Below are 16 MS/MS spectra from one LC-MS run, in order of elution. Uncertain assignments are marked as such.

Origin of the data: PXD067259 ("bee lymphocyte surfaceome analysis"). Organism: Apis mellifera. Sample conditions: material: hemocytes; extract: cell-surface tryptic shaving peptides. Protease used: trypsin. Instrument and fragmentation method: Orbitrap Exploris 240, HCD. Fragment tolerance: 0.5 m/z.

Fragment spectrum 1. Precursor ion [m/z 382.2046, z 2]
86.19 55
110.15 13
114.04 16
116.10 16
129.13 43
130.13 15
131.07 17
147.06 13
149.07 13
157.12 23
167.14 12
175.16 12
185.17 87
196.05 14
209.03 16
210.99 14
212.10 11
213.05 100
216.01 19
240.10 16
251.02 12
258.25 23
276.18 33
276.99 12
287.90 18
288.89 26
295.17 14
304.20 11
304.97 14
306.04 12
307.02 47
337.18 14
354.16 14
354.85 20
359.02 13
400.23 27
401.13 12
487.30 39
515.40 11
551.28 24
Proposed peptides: {"VIAGM[Oxidation]EK": "95%"}
Monoisotopic mass: 762.3946 Da; Precursor error: +0.1 ppm; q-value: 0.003
Marked peaks: 86.19 -> L/I immonium, 129.13 -> y1-H2O, 147.06 -> y1, 185.17 -> a2, 213.05 -> b2, 276.18 -> y2, 551.28 -> y5

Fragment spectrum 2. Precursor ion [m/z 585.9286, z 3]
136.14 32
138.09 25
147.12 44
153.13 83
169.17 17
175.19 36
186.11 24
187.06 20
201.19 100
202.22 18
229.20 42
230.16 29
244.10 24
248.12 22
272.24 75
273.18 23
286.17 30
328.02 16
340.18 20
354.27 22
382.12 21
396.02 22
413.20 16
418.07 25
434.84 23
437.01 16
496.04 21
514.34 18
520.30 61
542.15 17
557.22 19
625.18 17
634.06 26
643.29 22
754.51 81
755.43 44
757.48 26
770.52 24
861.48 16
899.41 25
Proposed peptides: {"GGEPMGSGGSNAPHGTNTK": "90%"}
Monoisotopic mass: 1754.7642 Da; Precursor error: -0.1 ppm; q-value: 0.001
Marked peaks: 147.12 -> y1, 244.10 -> b3, 248.12 -> y2, 413.20 -> y8^2, 520.30 -> y5, 643.29 -> y14^2, 754.51 -> y7, 755.43 -> y7 13C

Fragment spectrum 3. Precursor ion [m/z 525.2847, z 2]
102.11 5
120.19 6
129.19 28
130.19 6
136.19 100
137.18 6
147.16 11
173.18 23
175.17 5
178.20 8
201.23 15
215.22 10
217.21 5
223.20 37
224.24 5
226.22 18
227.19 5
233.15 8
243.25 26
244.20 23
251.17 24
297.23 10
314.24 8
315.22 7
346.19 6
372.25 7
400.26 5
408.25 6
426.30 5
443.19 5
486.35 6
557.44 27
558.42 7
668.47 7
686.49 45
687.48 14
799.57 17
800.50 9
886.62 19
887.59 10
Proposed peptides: {"YSIEANKPK": "99%"}
Monoisotopic mass: 1048.5553 Da; Precursor error: -0.4 ppm; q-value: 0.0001
Marked peaks: 129.19 -> y1-H2O, 147.16 -> y1, 223.20 -> a2, 226.22 -> y2-H2O, 233.15 -> b2-H2O, 244.20 -> y2, 251.17 -> b2, 346.19 -> b3-H2O, 372.25 -> y3, 400.26 -> y7^2, 486.35 -> y4, 557.44 -> y5, 558.42 -> y5 13C, 668.47 -> y6-H2O, 686.49 -> y6, 687.48 -> y6 13C, 799.57 -> y7, 800.50 -> y7 13C, 886.62 -> y8, 887.59 -> y8 13C

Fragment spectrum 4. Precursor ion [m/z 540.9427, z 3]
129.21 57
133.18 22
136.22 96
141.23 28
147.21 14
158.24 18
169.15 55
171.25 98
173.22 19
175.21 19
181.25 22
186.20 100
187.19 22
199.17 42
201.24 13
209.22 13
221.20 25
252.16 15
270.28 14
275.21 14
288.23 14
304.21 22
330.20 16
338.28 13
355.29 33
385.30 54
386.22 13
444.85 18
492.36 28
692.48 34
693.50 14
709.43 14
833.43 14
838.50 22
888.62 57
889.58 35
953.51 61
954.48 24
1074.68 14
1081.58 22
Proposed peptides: {"ANYPTADPVTVHHAK": "99%"}
Monoisotopic mass: 1619.8056 Da; Precursor error: +0.4 ppm; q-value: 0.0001
Marked peaks: 129.21 -> y1-H2O, 136.22 -> Y immonium, 147.21 -> y1, 158.24 -> a2, 169.15 -> b2-NH3, 175.21 -> b3^2, 186.20 -> b2, 201.24 -> y2-NH3, 338.28 -> y3-NH3, 355.29 -> y3, 444.85 -> y8^2, 492.36 -> y4, 692.48 -> y6, 693.50 -> y6 13C, 709.43 -> y13-H2O^2, 888.62 -> y8, 889.58 -> y8 13C, 1074.68 -> y10

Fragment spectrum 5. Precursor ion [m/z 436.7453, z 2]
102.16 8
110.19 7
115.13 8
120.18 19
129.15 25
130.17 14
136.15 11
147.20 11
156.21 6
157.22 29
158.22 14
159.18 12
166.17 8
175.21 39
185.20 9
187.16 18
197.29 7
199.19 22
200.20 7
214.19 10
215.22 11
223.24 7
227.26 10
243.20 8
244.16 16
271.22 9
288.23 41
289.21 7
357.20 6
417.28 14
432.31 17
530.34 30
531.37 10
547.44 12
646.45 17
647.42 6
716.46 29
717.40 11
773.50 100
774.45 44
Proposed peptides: {"VGGEIELR": "99%"}
Monoisotopic mass: 871.4763 Da; Precursor error: -0.3 ppm; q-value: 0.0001
Marked peaks: 129.15 -> a2, 157.22 -> b2, 175.21 -> y1, 214.19 -> b3, 271.22 -> y2-NH3, 288.23 -> y2, 417.28 -> y3, 530.34 -> y4, 531.37 -> y4 13C, 716.46 -> y6, 717.40 -> y6 13C, 773.50 -> y7, 774.45 -> y7 13C

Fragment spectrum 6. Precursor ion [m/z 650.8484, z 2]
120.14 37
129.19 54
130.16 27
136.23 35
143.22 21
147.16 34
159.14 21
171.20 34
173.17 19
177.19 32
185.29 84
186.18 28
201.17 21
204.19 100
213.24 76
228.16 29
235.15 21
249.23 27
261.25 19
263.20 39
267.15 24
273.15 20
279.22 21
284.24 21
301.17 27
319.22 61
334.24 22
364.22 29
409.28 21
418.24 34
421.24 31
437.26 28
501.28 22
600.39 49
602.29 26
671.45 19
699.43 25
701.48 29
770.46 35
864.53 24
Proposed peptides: {"VAEHYVAIVDGK": "99%"}
Monoisotopic mass: 1299.6823 Da; Precursor error: -0.0 ppm; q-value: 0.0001
Marked peaks: 129.19 -> y1-H2O, 136.23 -> Y immonium, 143.22 -> a2, 147.16 -> y1, 171.20 -> b2, 204.19 -> y2, 301.17 -> y3-H2O, 319.22 -> y3, 409.28 -> a4, 418.24 -> y4, 437.26 -> b4, 501.28 -> y9^2, 600.39 -> b5, 602.29 -> y6, 671.45 -> a6, 699.43 -> b6, 701.48 -> y7, 770.46 -> b7, 864.53 -> y8

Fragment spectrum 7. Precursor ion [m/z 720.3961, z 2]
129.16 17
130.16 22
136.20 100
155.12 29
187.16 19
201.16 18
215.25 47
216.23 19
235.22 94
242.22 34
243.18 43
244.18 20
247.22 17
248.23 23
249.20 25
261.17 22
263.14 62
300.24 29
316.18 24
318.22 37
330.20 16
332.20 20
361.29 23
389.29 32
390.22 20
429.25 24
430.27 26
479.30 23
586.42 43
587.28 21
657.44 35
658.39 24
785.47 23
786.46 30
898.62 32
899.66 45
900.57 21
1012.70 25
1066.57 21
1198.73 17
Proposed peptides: {"IEGEILQAPISNR": "99%"}
Monoisotopic mass: 1438.7780 Da; Precursor error: -0.2 ppm; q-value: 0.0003
Marked peaks: 215.25 -> a2, 243.18 -> b2, 300.24 -> b3, 429.25 -> b4, 586.42 -> y5, 587.28 -> y5 13C, 657.44 -> y6, 785.47 -> y7, 898.62 -> y8

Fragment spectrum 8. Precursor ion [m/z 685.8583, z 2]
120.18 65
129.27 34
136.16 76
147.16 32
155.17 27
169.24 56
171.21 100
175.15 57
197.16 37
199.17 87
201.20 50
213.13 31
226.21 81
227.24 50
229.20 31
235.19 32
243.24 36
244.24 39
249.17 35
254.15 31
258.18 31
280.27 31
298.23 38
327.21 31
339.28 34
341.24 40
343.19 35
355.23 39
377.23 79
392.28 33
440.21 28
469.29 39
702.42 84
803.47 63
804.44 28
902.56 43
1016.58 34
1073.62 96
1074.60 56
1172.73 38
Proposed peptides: {"TPVGNVTPLDAMR": "99%"}
Monoisotopic mass: 1369.7024 Da; Precursor error: -0.2 ppm; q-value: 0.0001
Marked peaks: 171.21 -> a2, 175.15 -> y1, 199.17 -> b2, 280.27 -> b3-H2O, 298.23 -> b3, 327.21 -> a4, 355.23 -> b4, 377.23 -> y3, 469.29 -> b5, 702.42 -> y6, 803.47 -> y7, 804.44 -> y7 13C, 902.56 -> y8, 1016.58 -> y9, 1073.62 -> y10, 1074.60 -> y10 13C, 1172.73 -> y11

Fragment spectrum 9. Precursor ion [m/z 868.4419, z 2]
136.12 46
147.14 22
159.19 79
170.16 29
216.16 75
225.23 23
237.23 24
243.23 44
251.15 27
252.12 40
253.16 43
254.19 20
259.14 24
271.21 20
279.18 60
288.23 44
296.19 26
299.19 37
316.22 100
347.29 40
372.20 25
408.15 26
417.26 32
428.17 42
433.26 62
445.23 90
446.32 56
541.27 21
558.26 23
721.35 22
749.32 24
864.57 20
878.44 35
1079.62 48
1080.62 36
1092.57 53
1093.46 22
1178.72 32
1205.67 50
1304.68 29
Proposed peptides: {"WEELVSQSTTEVSIK": "99%"}
Monoisotopic mass: 1734.8676 Da; Precursor error: +1.0 ppm; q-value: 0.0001
Marked peaks: 147.14 -> y1, 243.23 -> y2-NH3, 288.23 -> a2, 316.22 -> b2, 347.29 -> y3, 417.26 -> a3, 445.23 -> b3, 541.27 -> b4-NH3, 558.26 -> b4, 864.57 -> y8, 1079.62 -> y10, 1080.62 -> y10 13C, 1178.72 -> y11

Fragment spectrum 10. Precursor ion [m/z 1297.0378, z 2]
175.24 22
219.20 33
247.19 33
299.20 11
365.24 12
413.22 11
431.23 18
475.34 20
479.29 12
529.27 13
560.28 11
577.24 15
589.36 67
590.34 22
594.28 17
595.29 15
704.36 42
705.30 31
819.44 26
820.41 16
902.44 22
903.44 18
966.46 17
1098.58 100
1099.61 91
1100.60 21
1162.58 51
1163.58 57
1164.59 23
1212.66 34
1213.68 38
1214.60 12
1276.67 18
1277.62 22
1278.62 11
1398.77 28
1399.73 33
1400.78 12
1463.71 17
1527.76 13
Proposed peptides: {"VFYSNNDYQWNPVM[Oxidation]DDNGNER": "90%"}
Monoisotopic mass: 2592.0612 Da; Precursor error: -0.1 ppm; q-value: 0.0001
Marked peaks: 175.24 -> y1, 219.20 -> a2, 247.19 -> b2, 475.34 -> y4, 479.29 -> b4-H2O, 589.36 -> y5, 590.34 -> y5 13C, 594.28 -> b5-NH3, 704.36 -> y6, 819.44 -> y7, 820.41 -> y7 13C, 966.46 -> y8, 1162.58 -> y10, 1276.67 -> y11

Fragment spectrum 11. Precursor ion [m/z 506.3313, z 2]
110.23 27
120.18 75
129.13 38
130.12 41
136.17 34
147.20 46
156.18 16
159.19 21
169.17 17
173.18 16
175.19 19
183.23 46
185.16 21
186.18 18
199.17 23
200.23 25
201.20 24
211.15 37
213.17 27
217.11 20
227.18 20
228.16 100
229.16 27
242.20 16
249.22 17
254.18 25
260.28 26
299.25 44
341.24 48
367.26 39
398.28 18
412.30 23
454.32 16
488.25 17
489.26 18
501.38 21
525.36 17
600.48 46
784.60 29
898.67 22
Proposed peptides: {"INALVQIIK": "99%"}
Monoisotopic mass: 1010.6488 Da; Precursor error: -0.8 ppm; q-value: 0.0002
Marked peaks: 129.13 -> y1-H2O, 130.12 -> y1-NH3, 147.20 -> y1, 200.23 -> a2, 211.15 -> b2-NH3, 228.16 -> b2, 260.28 -> y2, 299.25 -> b3, 412.30 -> b4, 501.38 -> y4, 600.48 -> y5, 784.60 -> y7, 898.67 -> y8

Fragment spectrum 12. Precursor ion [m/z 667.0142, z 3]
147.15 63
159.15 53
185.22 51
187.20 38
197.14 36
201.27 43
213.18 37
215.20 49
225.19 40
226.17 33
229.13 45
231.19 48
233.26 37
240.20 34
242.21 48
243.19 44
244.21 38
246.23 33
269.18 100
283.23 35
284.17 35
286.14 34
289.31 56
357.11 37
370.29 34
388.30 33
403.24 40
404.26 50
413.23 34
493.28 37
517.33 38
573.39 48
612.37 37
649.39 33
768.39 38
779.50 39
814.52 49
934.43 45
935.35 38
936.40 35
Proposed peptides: {"MHTELSSLGTQLQNAVAAK": "99%"}
Monoisotopic mass: 1998.0204 Da; Precursor error: +0.2 ppm; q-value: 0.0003
Marked peaks: 147.15 -> y1, 269.18 -> b2, 289.31 -> y3, 370.29 -> b3 or y4-H2O, 388.30 -> y4, 573.39 -> y6, 612.37 -> b5, 768.39 -> b7-H2O, 814.52 -> y8, 934.43 -> y18^2

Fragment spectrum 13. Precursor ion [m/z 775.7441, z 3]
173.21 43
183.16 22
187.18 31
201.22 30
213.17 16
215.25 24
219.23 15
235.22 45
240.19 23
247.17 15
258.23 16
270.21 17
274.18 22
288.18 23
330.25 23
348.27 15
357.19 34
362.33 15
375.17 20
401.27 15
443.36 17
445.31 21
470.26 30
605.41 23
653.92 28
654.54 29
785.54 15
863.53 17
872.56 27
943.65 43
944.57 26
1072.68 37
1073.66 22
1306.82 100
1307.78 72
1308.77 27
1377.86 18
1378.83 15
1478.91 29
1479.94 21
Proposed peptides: {"ISGETIFVTAPHEASGGIIGVNR": "99%"}
Monoisotopic mass: 2324.2125 Da; Precursor error: -0.9 ppm; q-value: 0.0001
Marked peaks: 173.21 -> a2, 183.16 -> b2-H2O, 201.22 -> b2, 240.19 -> b3-H2O, 258.23 -> b3, 445.31 -> y4, 470.26 -> b5-H2O, 605.41 -> y12^2, 653.92 -> y13^2, 785.54 -> y8, 872.56 -> y9, 943.65 -> y10, 944.57 -> y10 13C, 1072.68 -> y11, 1073.66 -> y11 13C, 1306.82 -> y13, 1307.78 -> y13 13C, 1377.86 -> y14, 1378.83 -> y14 13C, 1478.91 -> y15, 1479.94 -> y15 13C

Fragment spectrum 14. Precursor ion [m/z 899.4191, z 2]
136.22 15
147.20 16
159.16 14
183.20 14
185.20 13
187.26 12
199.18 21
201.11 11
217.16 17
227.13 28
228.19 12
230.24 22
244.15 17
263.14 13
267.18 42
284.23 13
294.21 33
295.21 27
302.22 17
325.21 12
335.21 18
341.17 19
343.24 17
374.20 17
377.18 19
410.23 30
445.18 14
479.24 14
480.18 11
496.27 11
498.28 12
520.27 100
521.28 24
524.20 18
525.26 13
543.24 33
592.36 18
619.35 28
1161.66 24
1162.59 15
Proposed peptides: {"FFDNLPENSDVPEFK": "99%"}
Monoisotopic mass: 1796.8257 Da; Precursor error: -1.2 ppm; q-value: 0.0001
Marked peaks: 147.20 -> y1, 267.18 -> a2, 294.21 -> y2, 295.21 -> b2, 410.23 -> b3, 496.27 -> a4, 520.27 -> y4, 521.28 -> y4 13C, 524.20 -> b4, 619.35 -> y5 or b5-H2O, 1161.66 -> y10, 1162.59 -> y10 13C

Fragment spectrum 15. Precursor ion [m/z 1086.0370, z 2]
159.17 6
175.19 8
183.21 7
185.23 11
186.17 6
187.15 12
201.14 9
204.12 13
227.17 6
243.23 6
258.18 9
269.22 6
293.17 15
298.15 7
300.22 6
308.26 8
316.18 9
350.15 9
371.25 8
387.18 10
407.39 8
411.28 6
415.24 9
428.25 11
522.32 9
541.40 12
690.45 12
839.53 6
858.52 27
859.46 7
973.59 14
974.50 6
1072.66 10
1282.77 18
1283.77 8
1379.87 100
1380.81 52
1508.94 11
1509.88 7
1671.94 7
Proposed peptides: {"IAEGEYEPPIVDMGEIGPVR": "99%"}
Monoisotopic mass: 2170.0616 Da; Precursor error: -1.0 ppm; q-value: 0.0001
Marked peaks: 175.19 -> y1, 185.23 -> b2, 411.28 -> y4-NH3, 428.25 -> y4, 541.40 -> y5, 690.45 -> y13^2, 858.52 -> y8, 859.46 -> y8 13C, 973.59 -> y9, 974.50 -> y9 13C, 1072.66 -> y10, 1282.77 -> y12, 1283.77 -> y12 13C, 1379.87 -> y13, 1380.81 -> y13 13C, 1508.94 -> y14, 1509.88 -> y14 13C, 1671.94 -> y15

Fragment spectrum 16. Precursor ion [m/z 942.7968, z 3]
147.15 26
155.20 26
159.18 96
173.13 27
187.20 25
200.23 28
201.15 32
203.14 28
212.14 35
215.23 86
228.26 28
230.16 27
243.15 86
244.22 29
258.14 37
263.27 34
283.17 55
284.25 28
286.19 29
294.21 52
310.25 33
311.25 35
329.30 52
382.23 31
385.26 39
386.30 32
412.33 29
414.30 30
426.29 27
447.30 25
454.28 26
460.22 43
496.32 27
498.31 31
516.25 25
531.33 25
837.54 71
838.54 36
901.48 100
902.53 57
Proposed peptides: {"LEAGATVMVWSADIGASHEPPSNIVM[Oxidation]K": "60%", "other": "40%"}
Marked peaks: 147.15 -> y1, 159.18 -> W immonium, 215.23 -> a2, 243.15 -> b2, 286.19 -> a3, 294.21 -> y2, 414.30 -> a5, 901.48 -> y8, 902.53 -> y8 13C